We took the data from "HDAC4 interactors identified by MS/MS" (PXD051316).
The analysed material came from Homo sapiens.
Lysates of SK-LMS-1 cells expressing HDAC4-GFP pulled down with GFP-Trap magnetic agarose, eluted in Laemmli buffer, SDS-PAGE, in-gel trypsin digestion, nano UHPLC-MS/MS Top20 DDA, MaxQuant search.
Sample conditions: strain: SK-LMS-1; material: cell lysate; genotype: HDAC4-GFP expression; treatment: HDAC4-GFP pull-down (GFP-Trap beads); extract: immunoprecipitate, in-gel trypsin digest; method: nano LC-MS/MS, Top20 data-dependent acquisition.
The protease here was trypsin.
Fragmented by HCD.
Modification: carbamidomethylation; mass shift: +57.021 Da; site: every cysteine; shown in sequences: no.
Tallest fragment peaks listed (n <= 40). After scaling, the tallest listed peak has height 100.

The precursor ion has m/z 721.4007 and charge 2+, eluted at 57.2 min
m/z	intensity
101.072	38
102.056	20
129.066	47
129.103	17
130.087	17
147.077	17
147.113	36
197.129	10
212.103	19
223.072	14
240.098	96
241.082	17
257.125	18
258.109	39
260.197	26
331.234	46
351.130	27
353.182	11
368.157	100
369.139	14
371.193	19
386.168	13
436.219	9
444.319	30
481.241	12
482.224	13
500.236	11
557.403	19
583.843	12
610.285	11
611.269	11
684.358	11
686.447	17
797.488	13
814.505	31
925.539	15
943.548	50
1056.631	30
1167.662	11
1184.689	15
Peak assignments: 147.113 y1 +K; 260.197 y2 +L; 331.234 y3 +A; 444.319 y4 +L; 557.403 y5 +L; 686.447 y6 +E; 814.505 y7 +Q; 943.548 y8 +Q(deam); 1056.631 y9 +L; 1184.689 y10 +Q; 258.109 b2 +EQ; 386.168 b3 +Q; 129.103 y1-H2O; 130.087 y1-NH3; 925.539 y8-H2O; 1167.662 y10-NH3; 583.843 y10-H2O++; 240.098 b2-H2O; 241.082 b2-NH3; 368.157 b3-H2O; 369.139 b3-NH3; 481.241 b4-H2O; 482.224 b4-NH3; 610.285 b5-H2O; 611.269 b5-NH3; 102.056 a1; 257.125 internal-QQ; 371.193 internal-QLQ(deam); 500.236 internal-LQ(deam)QE; 101.072 immonium Q
Best match: EQQLQ(deam)QELLALK 0.99
Modified residues: deamidation on Q5 | Elemental formula: C63H108N16O22 | Monoisotopic mass: 1440.7824 Da | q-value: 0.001 | Precursor neutral mass: 1440.787 Da | Order not shown by the fragments: E1-Q2